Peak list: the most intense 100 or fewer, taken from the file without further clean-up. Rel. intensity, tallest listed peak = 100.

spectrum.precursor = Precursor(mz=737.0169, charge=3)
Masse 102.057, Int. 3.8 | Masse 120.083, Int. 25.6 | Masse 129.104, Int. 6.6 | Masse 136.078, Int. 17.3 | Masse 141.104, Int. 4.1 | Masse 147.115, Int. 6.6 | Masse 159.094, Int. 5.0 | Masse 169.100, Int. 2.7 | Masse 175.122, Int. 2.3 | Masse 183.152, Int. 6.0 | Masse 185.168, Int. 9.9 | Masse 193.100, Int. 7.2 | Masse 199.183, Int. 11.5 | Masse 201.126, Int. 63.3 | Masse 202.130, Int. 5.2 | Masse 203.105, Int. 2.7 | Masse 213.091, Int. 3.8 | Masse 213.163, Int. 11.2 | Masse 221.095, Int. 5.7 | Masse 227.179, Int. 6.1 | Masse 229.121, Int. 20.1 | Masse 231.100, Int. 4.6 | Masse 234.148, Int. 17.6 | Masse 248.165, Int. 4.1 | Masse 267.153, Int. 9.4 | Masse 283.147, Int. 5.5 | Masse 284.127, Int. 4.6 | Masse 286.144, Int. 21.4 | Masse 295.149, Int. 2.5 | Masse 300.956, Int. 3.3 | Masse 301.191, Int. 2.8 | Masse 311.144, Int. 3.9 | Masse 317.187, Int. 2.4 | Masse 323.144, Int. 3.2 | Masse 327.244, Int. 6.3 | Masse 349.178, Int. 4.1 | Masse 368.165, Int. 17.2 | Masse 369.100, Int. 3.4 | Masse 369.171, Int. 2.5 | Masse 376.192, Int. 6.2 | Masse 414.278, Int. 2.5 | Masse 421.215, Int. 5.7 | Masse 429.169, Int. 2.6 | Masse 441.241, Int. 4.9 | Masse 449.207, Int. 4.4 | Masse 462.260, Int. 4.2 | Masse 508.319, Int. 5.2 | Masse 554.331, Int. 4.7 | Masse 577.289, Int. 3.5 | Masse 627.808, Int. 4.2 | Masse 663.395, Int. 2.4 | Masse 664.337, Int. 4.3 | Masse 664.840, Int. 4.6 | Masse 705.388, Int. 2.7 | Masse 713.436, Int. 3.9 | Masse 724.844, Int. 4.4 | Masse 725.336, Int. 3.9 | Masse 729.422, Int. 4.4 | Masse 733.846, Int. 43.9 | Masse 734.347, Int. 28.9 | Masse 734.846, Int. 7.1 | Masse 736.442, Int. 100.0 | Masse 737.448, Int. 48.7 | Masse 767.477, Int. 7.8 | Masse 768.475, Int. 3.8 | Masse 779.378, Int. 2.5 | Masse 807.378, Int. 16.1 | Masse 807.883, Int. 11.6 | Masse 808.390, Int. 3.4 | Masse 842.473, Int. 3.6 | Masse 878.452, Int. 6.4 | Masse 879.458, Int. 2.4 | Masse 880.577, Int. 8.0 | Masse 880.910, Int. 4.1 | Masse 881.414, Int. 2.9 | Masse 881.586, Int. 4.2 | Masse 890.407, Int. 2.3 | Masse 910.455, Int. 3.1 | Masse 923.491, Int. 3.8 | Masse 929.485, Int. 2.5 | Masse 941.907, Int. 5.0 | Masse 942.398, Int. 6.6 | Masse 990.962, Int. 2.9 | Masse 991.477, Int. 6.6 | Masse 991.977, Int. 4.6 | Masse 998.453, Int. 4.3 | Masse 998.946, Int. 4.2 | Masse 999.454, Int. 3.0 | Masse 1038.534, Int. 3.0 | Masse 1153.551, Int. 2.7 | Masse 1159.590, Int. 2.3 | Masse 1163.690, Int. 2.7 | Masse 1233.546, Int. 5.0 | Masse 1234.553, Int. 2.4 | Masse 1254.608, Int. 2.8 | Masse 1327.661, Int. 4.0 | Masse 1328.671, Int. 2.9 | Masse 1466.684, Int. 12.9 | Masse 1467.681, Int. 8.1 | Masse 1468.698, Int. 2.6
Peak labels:
| m/z | ion |
|---|---|
| 120.08 | imm F |
| 129.10 | y1-H2O |
| 136.08 | imm Y |
| 147.12 | y1 |
| 193.10 | int GY-CO |
| 201.13 | a2 |
| 202.13 | a2 M+1 |
| 213.09 | int PD |
| 221.10 | int GY |
| 229.12 | b2 |
| 234.15 | y2 |
| 267.15 | int FF-CO |
| 283.15 | int YF-CO |
| 286.14 | b3 |
| 295.15 | int FF |
| 311.14 | int YF |
| 349.18 | y3 |
| 368.17 | int GYF |
| 369.17 | int GYF M+1 |
| 421.22 | a4 |
| 429.17 | int PDTD |
| 449.21 | b4 |
| 462.26 | y4 |
| 577.29 | y5 |
| 627.81 | y11²⁺ |
| 705.39 | y6 |
| 724.84 | y13-H2O²⁺ |
| 725.34 | b6-H2O |
| 733.85 | y13²⁺ |
| 734.35 | y13²⁺ M+1 |
| 734.85 | y13²⁺ M+2 |
| 807.38 | y14²⁺ |
| 807.88 | y14²⁺ M+1 |
| 808.39 | y14²⁺ M+2 |
| 923.49 | y8 |
| 990.96 | y17²⁺ |
| 1038.53 | y9 |
| 1153.55 | y10 |
| 1254.61 | y11 |
| 1466.68 | y13 |
| 1467.68 | y13 M+1 |
Peptide matches:
1) DIGYFFPDTDDAFKDIDSK	0.99
Mods: none; Molecular formula: C101H141N21O35; Calculated monoisotopic mass: 2207.9899 Da; Share of listed intensity explained: 52%; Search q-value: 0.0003; From protein: 2-C-methyl-D-erythritol 2,4-cyclodiphosphate synthase (ispF, A0A1D2JVB8); Species: Brochothrix thermosphacta; Order not shown by the fragments: D1-I2, P7-D8, A12-F13

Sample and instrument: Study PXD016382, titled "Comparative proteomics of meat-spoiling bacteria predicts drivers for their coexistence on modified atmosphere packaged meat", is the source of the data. Conditions of this sample: material: bacterial cells; medium: meat simulation medium; time: exponential growth phase. Peptides were produced with trypsin as the protease. MS/MS on Q Exactive HF-X, fragmentation by HCD.